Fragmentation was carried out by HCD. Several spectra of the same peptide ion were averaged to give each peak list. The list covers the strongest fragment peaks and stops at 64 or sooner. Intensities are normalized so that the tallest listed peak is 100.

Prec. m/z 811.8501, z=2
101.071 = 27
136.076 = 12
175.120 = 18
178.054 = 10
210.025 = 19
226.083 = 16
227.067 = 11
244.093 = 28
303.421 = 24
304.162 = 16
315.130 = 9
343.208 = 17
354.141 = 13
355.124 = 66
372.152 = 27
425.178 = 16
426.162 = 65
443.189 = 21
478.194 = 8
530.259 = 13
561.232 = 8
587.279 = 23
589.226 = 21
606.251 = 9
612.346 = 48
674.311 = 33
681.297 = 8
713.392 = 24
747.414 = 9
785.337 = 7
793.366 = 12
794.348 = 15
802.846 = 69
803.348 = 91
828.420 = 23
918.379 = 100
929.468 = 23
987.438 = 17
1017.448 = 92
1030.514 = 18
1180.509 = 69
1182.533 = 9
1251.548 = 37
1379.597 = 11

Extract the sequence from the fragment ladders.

In neutral form, the 2+ precursor at m/z 811.8501 has a mass of 1621.686 Da.

With water plus a proton (19.018) as the starting point, the y ladder from the C-terminus reads:
y1 175.120: +156.102 = R
y2 304.162: +129.042 = E
y4 530.259: +226.097 = possibly E + P
y5 587.279: +57.020 = G
y6 674.311: +87.032 = S
y7 803.348: +129.037 = E
y8 918.379: +115.031 = D
y9 1017.448: +99.069 = V
y10 1180.509: +163.061 = Y
y11 1251.548: +71.039 = A
y12 1379.597: +128.049 = Q
From the end of the y ladder to the whole peptide (MH+): 243.10 = possibly D + Q, or E + N, or G + W

The b ladder begins at 1.007 (a proton) and is read from the N-terminus:
b2 244.093: +243.086 = possibly D + Q, or E + N, or G + W
b3 372.152: +128.059 = Q
b4 443.189: +71.037 = A
b5 606.251: +163.062 = Y

These singly charged ions give only part of the sequence: <243.086>QAYVDESG<226.097>ER.

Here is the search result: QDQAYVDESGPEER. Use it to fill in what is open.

- QD: calculated 243.086, observed 243.086
- PE: calculated 226.095, observed 226.097
Total: 1621.686 Da calculated, 1621.686 Da from the precursor.

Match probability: 99%
Identified fragments: a1 101.071, immonium Y 136.076, y1 175.120, b2-H2O 226.083, b2-NH3 227.067, b2 244.093, y2 304.162, internal-DQA 315.130, b3-H2O 354.141, b3-NH3 355.124, b3 372.152, b4-H2O 425.178, b4-NH3 426.162, b4 443.189, internal-DQAY 478.194, y4 530.259, y5 587.279, b5-NH3 589.226, b5 606.251, y6 674.311, y12-H2O++ 681.297, y7-H2O 785.337, precursor-H2O++ 802.846, y7 803.348, y8 918.379, y9 1017.448, y10 1180.509, y11 1251.548, y12 1379.597